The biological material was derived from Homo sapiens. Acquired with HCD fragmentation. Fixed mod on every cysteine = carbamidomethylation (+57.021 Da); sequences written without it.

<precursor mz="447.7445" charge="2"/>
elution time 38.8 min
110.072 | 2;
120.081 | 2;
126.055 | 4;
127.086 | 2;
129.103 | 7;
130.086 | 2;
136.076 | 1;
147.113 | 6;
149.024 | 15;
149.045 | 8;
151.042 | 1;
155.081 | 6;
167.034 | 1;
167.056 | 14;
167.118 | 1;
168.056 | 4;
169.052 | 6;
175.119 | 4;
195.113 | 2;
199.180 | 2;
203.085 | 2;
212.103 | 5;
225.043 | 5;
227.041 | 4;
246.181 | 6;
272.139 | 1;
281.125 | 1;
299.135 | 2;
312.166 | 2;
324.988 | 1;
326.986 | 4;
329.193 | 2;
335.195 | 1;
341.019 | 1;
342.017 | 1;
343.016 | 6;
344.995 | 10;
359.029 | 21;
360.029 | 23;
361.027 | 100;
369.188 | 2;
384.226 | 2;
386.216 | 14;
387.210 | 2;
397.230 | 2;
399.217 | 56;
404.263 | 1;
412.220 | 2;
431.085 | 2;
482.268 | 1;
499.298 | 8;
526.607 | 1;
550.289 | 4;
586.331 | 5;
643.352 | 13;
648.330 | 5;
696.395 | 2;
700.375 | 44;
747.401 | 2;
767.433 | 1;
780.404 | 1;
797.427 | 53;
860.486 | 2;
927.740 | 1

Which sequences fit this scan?
PPGGSLGPGR
Assignment confidence: confident

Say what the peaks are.
127.086: int PG-CO
155.081: int PG
167.118: a2
175.119: y1
195.113: b2
212.103: int PGG
299.135: int PGGS
312.166: y3-NH3
329.193: y3
369.188: y4-NH3
386.216: y4
399.217: y9(2+)
412.220: int PGGSL
482.268: y5-NH3
499.298: y5
586.331: y6
643.352: y7
700.375: y8
780.404: y9-NH3
797.427: y9

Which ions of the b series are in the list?
b2.

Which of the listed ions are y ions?
y1, y3, y4, y5, y6, y7, y8 and y9.